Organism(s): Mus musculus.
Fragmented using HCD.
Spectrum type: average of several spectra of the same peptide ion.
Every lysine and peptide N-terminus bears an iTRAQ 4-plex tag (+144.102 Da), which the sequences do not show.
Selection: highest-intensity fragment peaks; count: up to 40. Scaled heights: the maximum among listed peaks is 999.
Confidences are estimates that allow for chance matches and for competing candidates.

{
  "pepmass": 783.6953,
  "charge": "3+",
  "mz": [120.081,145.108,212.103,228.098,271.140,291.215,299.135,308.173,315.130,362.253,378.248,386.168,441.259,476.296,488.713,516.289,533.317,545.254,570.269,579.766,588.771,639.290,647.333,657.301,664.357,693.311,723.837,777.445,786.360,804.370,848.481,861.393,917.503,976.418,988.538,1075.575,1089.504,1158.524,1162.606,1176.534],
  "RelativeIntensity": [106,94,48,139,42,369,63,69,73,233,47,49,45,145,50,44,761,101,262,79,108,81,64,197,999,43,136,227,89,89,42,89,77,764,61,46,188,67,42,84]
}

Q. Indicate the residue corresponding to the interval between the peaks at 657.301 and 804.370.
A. It works out to 147.069, which fits phenylalanine (F) (residue mass 147.068).

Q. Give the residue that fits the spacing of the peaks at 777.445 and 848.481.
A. A gap of 71.036 fits alanine (A), residue mass 71.037.

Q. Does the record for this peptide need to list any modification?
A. Yes, record phosphorylation on S12.

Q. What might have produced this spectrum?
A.
- YFDSFGDLSSAS(+79.97)AIMGNAK [95%]

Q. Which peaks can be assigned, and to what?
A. {"120.08": "imm F", "145.11": "tag ion", "291.22": "y1", "308.17": "b1", "362.25": "y2", "476.30": "y3", "516.29": "y4-17", "533.32": "y4", "570.27": "b3", "639.29": "b4-18", "647.33": "y5-17", "657.30": "b4", "664.36": "y5", "777.45": "y6", "786.36": "b5-18", "804.37": "b5", "848.48": "y7", "861.39": "b6", "917.50": "y8-98", "976.42": "b7", "988.54": "y9-98", "1075.58": "y10-98", "1089.50": "b8", "1158.52": "b9-18", "1162.61": "y11-98", "1176.53": "b9"}

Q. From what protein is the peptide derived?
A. Hemoglobin subunit beta-1 (Hbb-b1, P02088), residues 42 to 60.

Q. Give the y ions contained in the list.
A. y1, y2, y3, y4, y5, y6 and y7.

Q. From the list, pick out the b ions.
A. b1, b3, b4, b5, b6, b7, b8 and b9.